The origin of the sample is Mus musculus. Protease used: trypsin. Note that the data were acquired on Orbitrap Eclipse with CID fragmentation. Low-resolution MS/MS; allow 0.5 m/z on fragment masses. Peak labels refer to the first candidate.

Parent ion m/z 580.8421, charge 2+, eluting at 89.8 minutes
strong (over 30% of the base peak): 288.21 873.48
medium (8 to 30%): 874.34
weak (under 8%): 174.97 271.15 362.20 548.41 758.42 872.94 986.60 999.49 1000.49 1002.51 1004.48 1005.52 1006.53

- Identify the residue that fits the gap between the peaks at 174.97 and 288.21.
  The separation is 113.24, consistent with leucine or isoleucine (L/I) at residue mass 113.08.

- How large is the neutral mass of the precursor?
  1159.670 Da, where the mass equals 2 times (m/z − 1.00728).

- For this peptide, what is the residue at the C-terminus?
  Arginine [R].

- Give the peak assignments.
  - y1, 174.97
- y2-NH3, 271.15
- y2, 288.21
- b1, 362.20
- b2, 548.41
- b4, 758.42
- b5, 873.48
- b5 iso1, 874.34
- b6, 986.60

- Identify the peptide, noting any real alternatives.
  1. (+304.21)-GWPLDIR: confident